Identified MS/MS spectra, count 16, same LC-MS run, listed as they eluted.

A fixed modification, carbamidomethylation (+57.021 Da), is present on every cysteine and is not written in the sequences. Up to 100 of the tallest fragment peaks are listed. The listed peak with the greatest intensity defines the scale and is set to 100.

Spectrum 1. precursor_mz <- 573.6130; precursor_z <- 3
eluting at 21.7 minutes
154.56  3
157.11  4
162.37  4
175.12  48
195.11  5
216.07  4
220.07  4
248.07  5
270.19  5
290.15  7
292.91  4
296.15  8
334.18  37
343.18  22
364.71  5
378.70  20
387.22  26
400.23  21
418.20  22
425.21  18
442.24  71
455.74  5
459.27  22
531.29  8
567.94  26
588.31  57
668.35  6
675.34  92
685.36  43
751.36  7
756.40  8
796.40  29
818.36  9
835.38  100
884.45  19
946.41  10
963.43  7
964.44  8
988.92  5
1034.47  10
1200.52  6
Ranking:
1. RLGDKDAQCSGLQDR: 99%
Bonds covered: 11 of 14
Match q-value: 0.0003
Annotation: 157.11 -> y1-H2O+, 175.12 -> y1+, 220.07 -> int. CS-CO, 248.07 -> int. CS, 270.19 -> b2+, 290.15 -> y2+, 334.18 -> b6-H2O++, 343.18 -> b6++, 378.70 -> b7++, 418.20 -> y3+, 425.21 -> b4-NH3+, 442.24 -> b4+, 531.29 -> y4+, 567.94 -> p-NH3+++, 588.31 -> y5+, 675.34 -> y6+, 685.36 -> b6+, 756.40 -> b7+, 835.38 -> y7+, 884.45 -> b8+, 946.41 -> y8-NH3+, 963.43 -> y8+, 1034.47 -> y9+

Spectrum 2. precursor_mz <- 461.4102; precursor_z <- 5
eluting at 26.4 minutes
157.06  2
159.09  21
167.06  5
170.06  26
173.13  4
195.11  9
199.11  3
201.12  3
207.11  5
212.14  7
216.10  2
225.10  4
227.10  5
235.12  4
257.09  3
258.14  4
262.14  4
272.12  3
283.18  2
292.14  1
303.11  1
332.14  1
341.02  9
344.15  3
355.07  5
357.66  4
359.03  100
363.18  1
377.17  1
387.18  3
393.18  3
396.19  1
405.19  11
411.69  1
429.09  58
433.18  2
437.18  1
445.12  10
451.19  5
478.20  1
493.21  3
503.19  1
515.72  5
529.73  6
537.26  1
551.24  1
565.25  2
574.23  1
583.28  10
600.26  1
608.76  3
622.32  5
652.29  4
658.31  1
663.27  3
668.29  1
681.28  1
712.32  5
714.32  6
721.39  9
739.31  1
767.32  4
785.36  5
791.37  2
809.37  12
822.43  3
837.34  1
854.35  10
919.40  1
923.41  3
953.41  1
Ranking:
1. WSSQSPHQHASFNPESHPDK: 90%
Bonds covered: 5 of 19
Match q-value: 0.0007
Annotation: 159.09 -> W immonium, 262.14 -> y2+, 292.14 -> y5++, 396.19 -> y7-H2O++, 405.19 -> y7++, 529.73 -> b9-NH3++, 565.25 -> b10-NH3++, 583.28 -> y5+, 608.76 -> b11-NH3++, 712.32 -> y6+, 739.31 -> b13-NH3++, 791.37 -> y7-H2O+, 809.37 -> y7+, 923.41 -> y8+

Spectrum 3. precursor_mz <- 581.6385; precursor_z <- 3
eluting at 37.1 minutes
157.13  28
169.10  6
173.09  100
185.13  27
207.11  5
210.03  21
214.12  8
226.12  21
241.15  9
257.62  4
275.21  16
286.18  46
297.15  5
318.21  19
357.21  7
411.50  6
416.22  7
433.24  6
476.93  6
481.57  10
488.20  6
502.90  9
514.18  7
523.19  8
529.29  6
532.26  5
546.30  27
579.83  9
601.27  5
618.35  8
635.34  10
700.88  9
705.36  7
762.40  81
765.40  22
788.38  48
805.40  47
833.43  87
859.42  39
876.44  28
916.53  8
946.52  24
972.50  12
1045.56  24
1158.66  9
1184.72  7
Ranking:
1. VNENQLEELKNKER: 90%
Bonds covered: 6 of 13
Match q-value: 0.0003
Annotation: 214.12 -> b2+, 546.30 -> y4+, 579.83 -> y9++, 635.34 -> y10-NH3++, 700.88 -> y11++, 765.40 -> y12++, 916.53 -> y7+, 1045.56 -> y8+, 1158.66 -> y9+

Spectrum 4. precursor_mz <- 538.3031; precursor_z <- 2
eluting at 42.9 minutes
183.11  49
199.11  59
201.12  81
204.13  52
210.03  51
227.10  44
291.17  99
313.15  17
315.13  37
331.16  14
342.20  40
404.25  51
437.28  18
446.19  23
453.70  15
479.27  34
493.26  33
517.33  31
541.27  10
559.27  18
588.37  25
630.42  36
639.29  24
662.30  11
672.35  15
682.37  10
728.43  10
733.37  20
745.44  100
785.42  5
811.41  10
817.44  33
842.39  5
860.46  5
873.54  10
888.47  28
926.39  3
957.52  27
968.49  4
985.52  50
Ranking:
1. DSKDLLLSGK: 99%
Bonds covered: 7 of 9
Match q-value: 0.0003
Annotation: 183.11 -> int. LS-H2O, 201.12 -> int. LS, 204.13 -> y2+, 291.17 -> y3+, 313.15 -> b3-H2O+, 331.16 -> b3+, 342.20 -> int. DLL, 404.25 -> y4+, 437.28 -> y8++, 446.19 -> b4+, 517.33 -> y5+, 559.27 -> b5+, 630.42 -> y6+, 672.35 -> b6+, 745.44 -> y7+, 873.54 -> y8+

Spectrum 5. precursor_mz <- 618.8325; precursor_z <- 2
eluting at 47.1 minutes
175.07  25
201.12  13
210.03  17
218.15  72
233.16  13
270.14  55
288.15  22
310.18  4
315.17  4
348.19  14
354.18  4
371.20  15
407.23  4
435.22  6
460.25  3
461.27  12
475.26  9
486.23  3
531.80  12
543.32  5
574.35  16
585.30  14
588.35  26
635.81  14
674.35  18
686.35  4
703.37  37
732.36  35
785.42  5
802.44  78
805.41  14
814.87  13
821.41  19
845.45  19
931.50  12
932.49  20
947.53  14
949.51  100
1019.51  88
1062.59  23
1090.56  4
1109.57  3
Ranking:
1. SSLFVDRVDAK: 99%
Bonds covered: 8 of 10
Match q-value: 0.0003
Annotation: 175.07 -> b2+, 201.12 -> y2-NH3+, 218.15 -> y2+, 270.14 -> b3-H2O+, 288.15 -> b3+, 315.17 -> y3-H2O+, 371.20 -> int. VDR, 407.23 -> a4+, 435.22 -> b4+, 475.26 -> y8++, 486.23 -> int. DRVD, 531.80 -> y9++, 588.35 -> y5+, 686.35 -> y6-NH3+, 703.37 -> y6+, 785.42 -> y7-NH3+, 802.44 -> y7+, 805.41 -> b7+, 931.50 -> y8-H2O+, 932.49 -> y8-NH3+, 949.51 -> y8+, 1019.51 -> b9+, 1062.59 -> y9+, 1090.56 -> b10+

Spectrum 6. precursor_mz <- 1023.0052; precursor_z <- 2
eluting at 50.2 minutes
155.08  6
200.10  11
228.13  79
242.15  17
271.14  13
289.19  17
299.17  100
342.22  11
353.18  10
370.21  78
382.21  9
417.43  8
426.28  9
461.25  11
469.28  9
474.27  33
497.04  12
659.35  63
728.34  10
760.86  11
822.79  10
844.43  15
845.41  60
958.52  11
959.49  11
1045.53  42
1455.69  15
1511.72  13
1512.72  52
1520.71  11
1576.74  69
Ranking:
1. VQAAVGPM(ox)TESLGEGQGQAAK: 90%
Bonds covered: 9 of 20
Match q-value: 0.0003
Annotation: 155.08 -> int. GP, 200.10 -> int. QA, 228.13 -> b2+, 242.15 -> int. AAV, 271.14 -> int. QAA, 289.19 -> y3+, 299.17 -> b3+, 353.18 -> b4-NH3+, 370.21 -> b4+, 469.28 -> b5+, 474.27 -> y5+, 659.35 -> y7+, 845.41 -> y9+, 1045.53 -> y11+, 1512.72 -> y16-CH4SO+

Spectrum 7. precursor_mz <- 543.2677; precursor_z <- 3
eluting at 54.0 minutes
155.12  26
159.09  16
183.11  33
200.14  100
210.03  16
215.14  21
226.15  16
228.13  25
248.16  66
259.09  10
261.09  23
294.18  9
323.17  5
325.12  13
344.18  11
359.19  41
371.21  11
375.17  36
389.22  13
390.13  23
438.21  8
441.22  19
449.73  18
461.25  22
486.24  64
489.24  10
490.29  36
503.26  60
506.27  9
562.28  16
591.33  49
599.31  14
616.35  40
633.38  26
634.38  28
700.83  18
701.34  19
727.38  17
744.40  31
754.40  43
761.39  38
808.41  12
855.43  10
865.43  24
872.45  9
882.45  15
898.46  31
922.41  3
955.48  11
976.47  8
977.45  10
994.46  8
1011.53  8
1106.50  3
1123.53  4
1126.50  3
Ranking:
1. NLMEEIHGKDWQK: 90%
Bonds covered: 5 of 12
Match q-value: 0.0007
Annotation: 159.09 -> W immonium, 200.14 -> a2+, 228.13 -> b2+, 390.13 -> int. MEE, 438.21 -> int. HGKD, 441.22 -> y7-NH3++, 449.73 -> y7++, 461.25 -> y3+, 506.27 -> y8++, 562.28 -> y9-NH3++, 700.83 -> y11++, 701.34 -> y11++ iso1, 761.39 -> y6+, 898.46 -> y7+, 1011.53 -> y8+
Likely also present: KPYNLQQYTLETK/3 at m/z 542.62, with 226.15 -> b2+, 248.16 -> y2+, 389.22 -> b3+, 490.29 -> y4+, 503.26 -> b4+, 591.33 -> y5+, 744.40 -> b6+, 754.40 -> y6+, 882.45 -> y7+

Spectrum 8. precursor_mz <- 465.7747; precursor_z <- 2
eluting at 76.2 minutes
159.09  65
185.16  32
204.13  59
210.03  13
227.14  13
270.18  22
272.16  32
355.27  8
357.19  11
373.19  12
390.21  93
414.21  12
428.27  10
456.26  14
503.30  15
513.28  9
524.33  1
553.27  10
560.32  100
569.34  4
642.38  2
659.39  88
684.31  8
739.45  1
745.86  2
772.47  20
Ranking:
1. SAIVGLWGK: 99%
Bonds covered: 6 of 8
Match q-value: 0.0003
Annotation: 159.09 -> W immonium, 204.13 -> y2+, 270.18 -> int. IVG, 272.16 -> b3+, 357.19 -> int. GLW, 373.19 -> y3-NH3+, 390.21 -> y3+, 414.21 -> int. GLWG, 456.26 -> int. VGLW, 503.30 -> y4+, 560.32 -> y5+, 659.39 -> y6+, 772.47 -> y7+

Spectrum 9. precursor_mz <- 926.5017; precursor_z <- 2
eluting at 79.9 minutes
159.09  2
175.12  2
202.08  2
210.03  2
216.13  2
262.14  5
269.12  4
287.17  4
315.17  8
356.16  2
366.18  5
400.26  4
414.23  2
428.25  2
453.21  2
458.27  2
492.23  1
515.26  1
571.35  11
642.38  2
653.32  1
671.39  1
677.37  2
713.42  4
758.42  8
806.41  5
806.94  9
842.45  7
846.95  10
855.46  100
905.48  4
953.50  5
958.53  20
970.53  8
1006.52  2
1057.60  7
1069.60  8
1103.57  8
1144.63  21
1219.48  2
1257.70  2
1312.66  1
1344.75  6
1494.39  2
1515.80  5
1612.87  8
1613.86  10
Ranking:
1. AAPPGNSISVSLSVNSPVR: 99%
Bonds covered: 12 of 18
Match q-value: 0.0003
Annotation: 175.12 -> y1+, 202.08 -> int. NS, 269.12 -> int. PGN, 315.17 -> int. NSI, 356.16 -> int. PGNS, 366.18 -> int. PPGN, 414.23 -> int. LSVN, 453.21 -> int. PPGNS, 458.27 -> y4+, 671.39 -> y6+, 758.42 -> y7+, 806.94 -> y16++, 846.95 -> y17-NH3++, 855.46 -> y17++, 958.53 -> y9+, 1057.60 -> y10+, 1144.63 -> y11+, 1257.70 -> y12+, 1344.75 -> y13+, 1515.80 -> y15+, 1612.87 -> y16+, 1613.86 -> y16+ iso1

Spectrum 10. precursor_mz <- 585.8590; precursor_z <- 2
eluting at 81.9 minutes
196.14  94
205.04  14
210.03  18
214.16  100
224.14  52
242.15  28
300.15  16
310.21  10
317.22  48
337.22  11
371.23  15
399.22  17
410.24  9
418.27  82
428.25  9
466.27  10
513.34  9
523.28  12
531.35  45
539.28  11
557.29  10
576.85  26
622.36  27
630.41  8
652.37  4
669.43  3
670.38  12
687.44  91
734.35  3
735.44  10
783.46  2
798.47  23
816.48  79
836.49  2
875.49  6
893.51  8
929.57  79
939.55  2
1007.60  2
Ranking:
1. QIIEGVITGLK: 99%
Bonds covered: 7 of 10
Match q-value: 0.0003
Annotation: 214.16 -> a2+, 224.14 -> b2-H2O+, 242.15 -> b2+, 300.15 -> int. IEG, 317.22 -> y3+, 337.22 -> b3-H2O+, 371.23 -> int. GVIT, 399.22 -> int. IEGV, 418.27 -> y4+, 466.27 -> b4-H2O+, 513.34 -> y5-H2O+, 523.28 -> b5-H2O+, 531.35 -> y5+, 576.85 -> p-H2O++, 622.36 -> b6-H2O+, 630.41 -> y6+, 669.43 -> y7-H2O+, 687.44 -> y7+, 735.44 -> b7-H2O+, 798.47 -> y8-H2O+, 816.48 -> y8+, 836.49 -> b8-H2O+, 893.51 -> b9-H2O+, 929.57 -> y9+

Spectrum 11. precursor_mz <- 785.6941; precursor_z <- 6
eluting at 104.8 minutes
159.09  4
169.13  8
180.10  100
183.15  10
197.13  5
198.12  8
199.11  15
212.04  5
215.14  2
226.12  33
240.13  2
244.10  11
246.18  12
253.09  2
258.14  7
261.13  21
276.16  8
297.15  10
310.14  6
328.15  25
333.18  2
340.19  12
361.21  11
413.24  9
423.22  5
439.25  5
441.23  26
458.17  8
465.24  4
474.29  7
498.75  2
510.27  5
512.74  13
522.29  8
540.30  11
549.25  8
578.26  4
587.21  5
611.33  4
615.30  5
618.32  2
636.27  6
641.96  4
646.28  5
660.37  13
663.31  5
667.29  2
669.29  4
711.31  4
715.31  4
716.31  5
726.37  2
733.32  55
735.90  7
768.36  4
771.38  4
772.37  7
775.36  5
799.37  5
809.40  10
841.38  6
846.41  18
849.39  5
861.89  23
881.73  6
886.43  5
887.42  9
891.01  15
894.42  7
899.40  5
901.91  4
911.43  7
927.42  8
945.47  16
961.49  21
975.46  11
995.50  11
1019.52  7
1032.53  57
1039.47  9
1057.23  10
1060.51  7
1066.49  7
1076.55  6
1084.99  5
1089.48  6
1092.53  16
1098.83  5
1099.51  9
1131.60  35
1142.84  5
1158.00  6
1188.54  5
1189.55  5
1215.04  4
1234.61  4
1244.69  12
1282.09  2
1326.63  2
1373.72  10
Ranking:
1. IM(ox)PQASFDQLHMVSETVHDVLHACCKDEQGHFVLPCAEEK: 90%
Bonds covered: 12 of 39
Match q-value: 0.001
Annotation: 197.13 -> b2-CH4SO+, 258.14 -> y2-H2O+, 261.13 -> b2+, 276.16 -> y2+, 615.30 -> y10++, 636.27 -> y5+, 715.31 -> y6-H2O+, 733.32 -> y6+, 772.37 -> y13++, 846.41 -> y7+, 945.47 -> y8+, 1089.48 -> y18++, 1092.53 -> y9+, 1098.83 -> y28+++, 1158.00 -> y19++, 1189.55 -> b21-NH3++

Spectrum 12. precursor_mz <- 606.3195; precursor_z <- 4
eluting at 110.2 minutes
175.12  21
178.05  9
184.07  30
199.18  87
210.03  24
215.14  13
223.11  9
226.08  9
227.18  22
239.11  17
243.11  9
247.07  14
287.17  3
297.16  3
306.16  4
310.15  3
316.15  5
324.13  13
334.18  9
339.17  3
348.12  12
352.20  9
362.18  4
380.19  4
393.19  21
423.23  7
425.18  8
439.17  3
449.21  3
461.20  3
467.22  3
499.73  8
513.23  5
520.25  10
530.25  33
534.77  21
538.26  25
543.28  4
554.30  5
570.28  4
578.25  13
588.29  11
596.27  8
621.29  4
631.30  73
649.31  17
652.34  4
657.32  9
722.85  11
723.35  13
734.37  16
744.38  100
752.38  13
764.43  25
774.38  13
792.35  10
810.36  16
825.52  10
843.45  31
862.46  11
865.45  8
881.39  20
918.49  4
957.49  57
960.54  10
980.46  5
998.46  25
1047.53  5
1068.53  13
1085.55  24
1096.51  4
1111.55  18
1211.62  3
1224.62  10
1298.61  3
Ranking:
1. IILTHADLTMDIQNVITHSMR: 99%
Bonds covered: 13 of 20
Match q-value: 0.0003
Annotation: 175.12 -> y1+, 199.18 -> a2+, 215.14 -> int. LT, 227.18 -> b2+, 239.11 -> int. TH, 243.11 -> int. QN, 247.07 -> int. MD, 306.16 -> y2+, 310.15 -> int. THA, 316.15 -> y5++, 324.13 -> int. HAD, 334.18 -> int. LTH-H2O, 348.12 -> int. TMD, 352.20 -> int. LTH, 393.19 -> y3+, 423.23 -> int. LTHA, 425.18 -> int. THAD, 461.20 -> int. DLTM, 513.23 -> y4-NH3+, 530.25 -> y4+, 534.77 -> y9-NH3++, 543.28 -> y9++, 631.30 -> y5+, 722.85 -> y12++, 723.35 -> y12++ iso1, 744.38 -> y6+, 764.43 -> b7+, 843.45 -> y7+, 957.49 -> y8+, 960.54 -> b9-H2O+, 1068.53 -> y9-NH3+, 1085.55 -> y9+, 1211.62 -> p++, 1224.62 -> b11+

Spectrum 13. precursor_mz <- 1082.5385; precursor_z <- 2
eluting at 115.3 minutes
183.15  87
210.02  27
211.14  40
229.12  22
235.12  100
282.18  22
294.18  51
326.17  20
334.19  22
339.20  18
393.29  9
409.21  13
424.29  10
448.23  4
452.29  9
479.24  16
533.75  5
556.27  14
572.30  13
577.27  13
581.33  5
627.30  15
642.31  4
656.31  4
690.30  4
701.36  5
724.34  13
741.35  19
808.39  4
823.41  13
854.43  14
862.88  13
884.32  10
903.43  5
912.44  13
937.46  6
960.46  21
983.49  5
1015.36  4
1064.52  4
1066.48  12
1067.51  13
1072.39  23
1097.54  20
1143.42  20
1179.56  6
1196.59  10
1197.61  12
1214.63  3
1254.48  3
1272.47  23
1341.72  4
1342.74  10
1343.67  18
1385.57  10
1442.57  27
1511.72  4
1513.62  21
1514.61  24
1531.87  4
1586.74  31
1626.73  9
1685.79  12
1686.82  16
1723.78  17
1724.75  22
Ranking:
1. IMPHVNEFVNELNAFDFK: 90%
Bonds covered: 12 of 17
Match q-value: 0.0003
Annotation: 294.18 -> y2+, 334.19 -> int. PHV, 409.21 -> y3+, 448.23 -> int. PHVN, 479.24 -> b4+, 556.27 -> y4+, 577.27 -> int. PHVNE, 724.34 -> y6-NH3+, 741.35 -> y6+, 854.43 -> y7+, 903.43 -> y15-NH3++, 960.46 -> y16++, 983.49 -> y8+, 1097.54 -> y9+, 1179.56 -> y10-NH3+, 1196.59 -> y10+, 1197.61 -> y10+ iso1, 1343.67 -> y11+, 1586.74 -> y13+, 1685.79 -> y14+

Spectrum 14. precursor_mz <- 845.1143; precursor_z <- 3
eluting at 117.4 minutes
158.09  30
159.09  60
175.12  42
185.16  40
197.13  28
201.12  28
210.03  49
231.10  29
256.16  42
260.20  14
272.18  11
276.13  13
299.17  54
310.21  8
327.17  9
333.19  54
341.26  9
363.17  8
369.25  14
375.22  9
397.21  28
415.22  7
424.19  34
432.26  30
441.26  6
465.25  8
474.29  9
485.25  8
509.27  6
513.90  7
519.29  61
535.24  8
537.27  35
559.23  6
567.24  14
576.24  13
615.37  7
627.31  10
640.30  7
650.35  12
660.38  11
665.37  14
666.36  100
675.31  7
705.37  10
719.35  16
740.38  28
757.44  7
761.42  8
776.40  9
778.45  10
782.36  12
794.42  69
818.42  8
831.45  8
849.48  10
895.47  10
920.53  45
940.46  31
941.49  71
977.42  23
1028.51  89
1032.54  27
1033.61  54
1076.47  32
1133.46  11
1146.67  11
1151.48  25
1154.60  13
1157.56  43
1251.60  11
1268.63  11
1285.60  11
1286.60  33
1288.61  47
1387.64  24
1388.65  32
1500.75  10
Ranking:
1. IAALKPYYLLTEESFQFSVSAR: 99%
Bonds covered: 15 of 21
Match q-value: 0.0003
Annotation: 158.09 -> y1-NH3+, 175.12 -> y1+, 231.10 -> int. TE, 256.16 -> b3+, 276.13 -> int. FQ, 333.19 -> y3+, 341.26 -> a4+, 363.17 -> int. SFQ, 369.25 -> b4+, 424.19 -> int. PYY, 432.26 -> y4+, 519.29 -> y5+, 537.27 -> int. PYYL, 615.37 -> b11-H2O++, 666.36 -> y6+, 776.40 -> y7-H2O+, 794.42 -> y7+, 920.53 -> b8+, 941.49 -> y8+, 1028.51 -> y9+, 1033.61 -> b9+, 1157.56 -> y10+, 1286.60 -> y11+, 1387.64 -> y12+, 1388.65 -> y12+ iso1, 1500.75 -> y13+

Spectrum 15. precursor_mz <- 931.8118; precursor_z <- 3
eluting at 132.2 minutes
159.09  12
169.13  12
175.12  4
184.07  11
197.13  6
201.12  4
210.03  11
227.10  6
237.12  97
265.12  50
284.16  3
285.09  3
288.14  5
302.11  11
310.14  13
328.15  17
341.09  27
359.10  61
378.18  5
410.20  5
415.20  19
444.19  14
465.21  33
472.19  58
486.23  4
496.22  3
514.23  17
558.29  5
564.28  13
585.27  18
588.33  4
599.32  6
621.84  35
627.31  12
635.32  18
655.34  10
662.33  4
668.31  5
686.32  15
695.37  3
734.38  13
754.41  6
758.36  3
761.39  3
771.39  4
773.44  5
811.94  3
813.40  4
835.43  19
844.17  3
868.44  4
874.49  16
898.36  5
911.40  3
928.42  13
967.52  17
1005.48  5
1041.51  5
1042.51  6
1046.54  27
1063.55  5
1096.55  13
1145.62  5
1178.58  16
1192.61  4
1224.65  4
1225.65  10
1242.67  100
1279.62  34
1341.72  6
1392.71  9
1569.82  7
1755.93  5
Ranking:
1. TYFPETWIWDLVPVGDTGKVNVEK: 90%
Bonds covered: 10 of 23
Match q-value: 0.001
Annotation: 159.09 -> W immonium, 237.12 -> a2+, 265.12 -> b2+, 310.14 -> int. PET-H2O, 328.15 -> int. PET, 514.23 -> int. PETW, 588.33 -> y5+, 621.84 -> y12++, 627.31 -> int. PETWI, 773.44 -> y7+, 874.49 -> y8+, 1046.54 -> y10+, 1145.62 -> y11+, 1224.65 -> y12-H2O+, 1225.65 -> y12-NH3+, 1242.67 -> y12+, 1341.72 -> y13+, 1569.82 -> y15+, 1755.93 -> y16+

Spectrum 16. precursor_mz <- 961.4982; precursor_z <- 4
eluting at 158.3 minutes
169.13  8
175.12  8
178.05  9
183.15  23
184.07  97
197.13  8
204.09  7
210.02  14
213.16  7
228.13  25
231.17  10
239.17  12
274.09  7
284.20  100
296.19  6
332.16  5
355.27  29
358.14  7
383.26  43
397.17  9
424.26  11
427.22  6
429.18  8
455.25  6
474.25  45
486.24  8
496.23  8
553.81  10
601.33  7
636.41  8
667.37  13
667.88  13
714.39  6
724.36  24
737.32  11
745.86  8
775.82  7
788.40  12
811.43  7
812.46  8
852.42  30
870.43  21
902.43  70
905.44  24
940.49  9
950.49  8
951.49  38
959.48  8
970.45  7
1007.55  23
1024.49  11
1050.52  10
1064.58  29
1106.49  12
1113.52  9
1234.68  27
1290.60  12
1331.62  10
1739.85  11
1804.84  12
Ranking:
1. LAVVPEMAPVVQVLVYSMLPSETVIAHSM(ox)NFPTEK: 90%
Bonds covered: 11 of 34
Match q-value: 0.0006
Annotation: 284.20 -> b3+, 296.19 -> int. VVP, 332.16 -> int. SML, 355.27 -> a4+, 358.14 -> int. PEM, 383.26 -> b4+, 424.26 -> int. PVVQ, 429.18 -> int. PEMA, 474.25 -> y4+, 636.41 -> int. PVVQVL, 745.86 -> y13++, 811.43 -> b8+, 870.43 -> y23+++, 902.43 -> y16++, 905.44 -> y8-CH4SO+, 1007.55 -> b10+, 1024.49 -> y18++, 1106.49 -> y9+, 1113.52 -> y10-CH4SO+, 1234.68 -> b12+, 1290.60 -> y11+, 1739.85 -> y16-CH4SO+

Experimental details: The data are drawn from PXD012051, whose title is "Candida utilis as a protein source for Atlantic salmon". The sample derives from Salmo salar. Recorded for this sample: material: blood plasma. Cleavage enzyme: trypsin. Analysis was carried out on Q Exactive.